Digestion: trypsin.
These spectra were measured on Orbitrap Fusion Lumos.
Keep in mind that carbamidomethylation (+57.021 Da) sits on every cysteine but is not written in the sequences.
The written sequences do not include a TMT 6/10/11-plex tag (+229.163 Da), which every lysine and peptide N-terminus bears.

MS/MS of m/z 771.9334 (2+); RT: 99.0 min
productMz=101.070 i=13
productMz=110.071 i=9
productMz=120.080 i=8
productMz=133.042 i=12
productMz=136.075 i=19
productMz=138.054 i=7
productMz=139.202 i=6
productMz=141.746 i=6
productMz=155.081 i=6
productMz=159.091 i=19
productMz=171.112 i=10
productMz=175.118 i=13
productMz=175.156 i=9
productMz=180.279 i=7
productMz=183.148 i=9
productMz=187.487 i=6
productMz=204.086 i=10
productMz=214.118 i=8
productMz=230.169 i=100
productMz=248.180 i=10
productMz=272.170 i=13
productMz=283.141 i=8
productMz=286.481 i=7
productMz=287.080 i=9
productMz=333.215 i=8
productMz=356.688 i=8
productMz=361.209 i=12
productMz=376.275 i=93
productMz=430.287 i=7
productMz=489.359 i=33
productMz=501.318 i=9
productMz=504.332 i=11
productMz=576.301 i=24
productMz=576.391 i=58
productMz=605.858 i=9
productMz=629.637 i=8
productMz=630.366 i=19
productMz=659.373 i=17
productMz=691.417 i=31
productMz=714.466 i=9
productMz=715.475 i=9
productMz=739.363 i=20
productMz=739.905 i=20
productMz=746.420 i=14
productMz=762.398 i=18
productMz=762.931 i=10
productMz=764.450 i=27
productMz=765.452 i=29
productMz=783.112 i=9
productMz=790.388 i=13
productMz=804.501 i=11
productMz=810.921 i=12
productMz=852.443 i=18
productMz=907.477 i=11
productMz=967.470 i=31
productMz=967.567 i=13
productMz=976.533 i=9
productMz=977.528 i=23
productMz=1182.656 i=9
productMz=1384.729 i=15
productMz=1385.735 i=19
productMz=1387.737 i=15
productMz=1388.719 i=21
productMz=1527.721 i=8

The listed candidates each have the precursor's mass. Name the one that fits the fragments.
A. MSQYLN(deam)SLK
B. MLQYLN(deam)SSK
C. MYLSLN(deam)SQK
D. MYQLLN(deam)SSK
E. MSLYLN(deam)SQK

The answer is MSQYLN(deam)SLK, option A. Ion matches (b and y): 12 for A, 3 for B, 4 for C, 3 for D and 4 for E.

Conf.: 99%
Labelled peaks: 101.070 imm Q; 136.075 imm Y; 230.169 whole tag; 333.215 a1; 361.209 b1; 376.275 y1; 489.359 y2; 576.301 b3; 576.391 y3; 691.417 y4; 739.363 b4; 762.931 prec-18^2; 804.501 y5; 852.443 b5; 967.470 b6; 967.567 y6; 1182.656 y8